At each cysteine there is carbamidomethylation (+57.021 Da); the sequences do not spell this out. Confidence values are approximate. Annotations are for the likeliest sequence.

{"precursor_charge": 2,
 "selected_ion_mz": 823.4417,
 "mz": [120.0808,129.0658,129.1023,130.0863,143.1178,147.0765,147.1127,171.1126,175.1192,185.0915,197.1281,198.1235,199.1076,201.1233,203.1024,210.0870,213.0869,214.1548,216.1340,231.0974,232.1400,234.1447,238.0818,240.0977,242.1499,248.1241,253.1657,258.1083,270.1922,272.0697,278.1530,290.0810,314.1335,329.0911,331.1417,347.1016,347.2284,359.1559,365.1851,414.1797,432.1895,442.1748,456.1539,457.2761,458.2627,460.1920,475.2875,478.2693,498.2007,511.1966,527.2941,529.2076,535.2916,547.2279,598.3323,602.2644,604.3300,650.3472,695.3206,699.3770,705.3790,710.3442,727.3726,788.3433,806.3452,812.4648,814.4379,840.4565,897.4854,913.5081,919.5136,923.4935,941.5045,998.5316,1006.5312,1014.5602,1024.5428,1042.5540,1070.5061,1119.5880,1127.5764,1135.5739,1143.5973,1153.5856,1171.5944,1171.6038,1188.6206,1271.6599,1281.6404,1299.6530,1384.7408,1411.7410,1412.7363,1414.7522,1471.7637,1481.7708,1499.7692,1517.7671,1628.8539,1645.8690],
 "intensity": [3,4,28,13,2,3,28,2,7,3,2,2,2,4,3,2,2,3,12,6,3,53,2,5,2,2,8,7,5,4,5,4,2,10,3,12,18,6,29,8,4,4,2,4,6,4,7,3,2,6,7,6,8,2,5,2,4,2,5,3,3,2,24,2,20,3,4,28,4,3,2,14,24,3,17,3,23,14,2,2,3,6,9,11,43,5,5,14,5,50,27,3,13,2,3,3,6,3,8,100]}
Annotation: {"147.1127": "y1", "234.1447": "y2", "347.2284": "y3", "475.2875": "y4", "604.3300": "y5", "705.3790": "y6", "919.5136": "y8", "1119.5880": "y10", "270.1922": "b2", "527.2941": "b4", "598.3323": "b5", "727.3726": "b6", "840.4565": "b7", "941.5045": "b8", "1042.5540": "b9", "1171.5944": "b10", "1299.6530": "b11", "1412.7363": "b12", "1499.7692": "b13", "129.1023": "y1-H2O", "130.0863": "y1-NH3", "216.1340": "y2-H2O", "457.2761": "y4-H2O", "458.2627": "y4-NH3", "253.1657": "b2-NH3", "710.3442": "b6-NH3", "923.4935": "b8-H2O", "1024.5428": "b9-H2O", "1153.5856": "b10-H2O", "1281.6404": "b11-H2O", "1481.7708": "b13-H2O", "699.3770": "a6", "812.4648": "a7", "913.5081": "a8", "1014.5602": "a9", "1143.5973": "a10", "1271.6599": "a11", "1384.7408": "a12", "814.4379": "p-H2O 2+", "1645.8690": "p", "185.0915": "internal-TT-H2O", "201.1233": "internal-IS", "203.1024": "internal-TT", "213.0869": "internal-TE-H2O", "214.1548": "internal-QI-CO", "231.0974": "internal-TE", "240.0977": "internal-QE-H2O", "242.1499": "internal-QI", "258.1083": "internal-QE", "359.1559": "internal-TEQ"}
Match: IRQEAELTTEQISK
Conf.: very strong, 99%
Lower-ranked matches: none in contention
Modified residues: none | Elemental formula: C69H120N20O26 | Calculated mass: 1644.8683 Da | Intensity explained: 73% | Bond coverage: 11 of 13 | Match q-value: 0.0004 | Precursor neutral mass: 1644.869 Da | Residues the ladder does not order: I1-R2, Q3-E4

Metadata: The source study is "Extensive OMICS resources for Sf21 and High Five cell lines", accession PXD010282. The study covers Spodoptera frugiperda and Trichoplusia ni. Experimental condition: strain: Sf21; material: cells; extract: tryptic peptides, high pH reversed-phase prefractionated; method: MaxQuant Andromeda peak list, HCD FTMS. enzyme=trypsin. Charge deconvolution was applied to those fragments whose charge was readable.